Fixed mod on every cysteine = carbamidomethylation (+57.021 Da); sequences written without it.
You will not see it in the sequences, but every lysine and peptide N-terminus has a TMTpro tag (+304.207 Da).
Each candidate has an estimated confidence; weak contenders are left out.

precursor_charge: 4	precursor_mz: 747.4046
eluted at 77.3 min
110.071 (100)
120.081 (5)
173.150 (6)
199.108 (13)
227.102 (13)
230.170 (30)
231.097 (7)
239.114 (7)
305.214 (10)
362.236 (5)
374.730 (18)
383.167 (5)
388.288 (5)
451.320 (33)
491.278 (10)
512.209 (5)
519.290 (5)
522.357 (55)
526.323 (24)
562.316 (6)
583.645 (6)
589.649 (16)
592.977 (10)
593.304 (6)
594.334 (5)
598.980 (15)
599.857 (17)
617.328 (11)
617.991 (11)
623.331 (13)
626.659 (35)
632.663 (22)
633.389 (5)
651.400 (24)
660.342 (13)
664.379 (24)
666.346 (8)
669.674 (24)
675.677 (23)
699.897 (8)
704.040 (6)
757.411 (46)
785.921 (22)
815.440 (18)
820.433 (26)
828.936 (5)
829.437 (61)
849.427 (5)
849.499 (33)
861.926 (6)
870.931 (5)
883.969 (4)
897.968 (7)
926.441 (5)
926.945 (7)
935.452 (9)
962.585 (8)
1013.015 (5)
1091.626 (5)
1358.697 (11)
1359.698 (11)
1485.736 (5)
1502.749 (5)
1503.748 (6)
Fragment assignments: 451.320 (y1) | 522.357 (y2) | 651.400 (y3) | 374.730 (y4^2+) | 849.499 (y5) | 962.585 (y6) | 1091.626 (y7) | 362.236 (b1) | 491.278 (b2) | 562.316 (b3) | 526.323 (b5^2+) | 599.857 (b6^2+) | 664.379 (b7^2+) | 699.897 (b8^2+) | 757.411 (b9^2+) | 785.921 (b10^2+) | 829.437 (b11^2+) | 897.968 (b12^2+) | 598.980 (b12^3+) | 632.663 (b13^3+) | 1013.015 (b14^2+) | 675.677 (b14^3+) | 633.389 (y3-18) | 820.433 (b11-18^2+) | 199.108 (internal TP) | 227.102 (internal PE) | 231.097 (internal TE) | 239.114 (internal HT) | 383.167 (internal GSHT) | 110.071 (imm. H) | 120.081 (imm. F) | 305.214 (whole tag)
Hits:
- GEAGKFEAN(+0.98)GSHTEITPEAK	0.99
Mods: deamidation on N9
Formula: C112[13C]21H211N27[15N]6O43
Precursor error: +0.9 ppm
Share of listed intensity explained: 68%
Bond coverage: 18 of 19
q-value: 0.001
Protein match: Ankyrin-3 (ANK3, Q12955)
Residues: 4243-4262
Taxon: Homo sapiens
Order taken from the database: G4-K5

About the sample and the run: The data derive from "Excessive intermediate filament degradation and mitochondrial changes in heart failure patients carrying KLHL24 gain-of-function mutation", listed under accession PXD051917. Taxonomy: Homo sapiens. The digesting enzyme was trypsin. Spectra were recorded on Orbitrap Exploris 480 using HCD fragmentation.